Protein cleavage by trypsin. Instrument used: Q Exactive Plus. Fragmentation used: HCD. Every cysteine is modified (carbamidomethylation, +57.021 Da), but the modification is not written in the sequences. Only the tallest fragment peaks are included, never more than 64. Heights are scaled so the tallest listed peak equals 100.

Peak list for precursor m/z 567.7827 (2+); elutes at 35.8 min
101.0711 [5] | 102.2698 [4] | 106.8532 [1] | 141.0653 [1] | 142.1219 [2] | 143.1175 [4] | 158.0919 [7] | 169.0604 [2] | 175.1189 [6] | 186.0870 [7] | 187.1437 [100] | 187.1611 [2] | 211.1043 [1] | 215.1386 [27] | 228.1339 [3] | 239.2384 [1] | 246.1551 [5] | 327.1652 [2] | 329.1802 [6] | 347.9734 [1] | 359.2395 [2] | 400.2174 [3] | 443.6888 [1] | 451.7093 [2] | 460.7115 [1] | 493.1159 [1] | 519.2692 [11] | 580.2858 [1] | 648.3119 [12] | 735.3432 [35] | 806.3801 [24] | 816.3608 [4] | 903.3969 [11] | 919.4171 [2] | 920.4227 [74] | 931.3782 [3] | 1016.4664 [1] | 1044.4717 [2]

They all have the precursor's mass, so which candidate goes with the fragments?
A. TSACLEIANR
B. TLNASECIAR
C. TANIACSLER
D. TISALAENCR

B, TLNASECIAR.

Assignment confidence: 0.99
Peak identities: 175.1189 -> y1, 246.1551 -> y2, 359.2395 -> y3, 519.2692 -> y4, 648.3119 -> y5, 735.3432 -> y6, 806.3801 -> y7, 920.4227 -> y8, 460.7115 -> y8(2+), 215.1386 -> b2, 329.1802 -> b3, 400.2174 -> b4, 158.0919 -> y1-NH3, 903.3969 -> y8-NH3, 451.7093 -> y8-H2O(2+), 187.1437 -> a2, 186.0870 -> internal-NA, 228.1339 -> internal-LN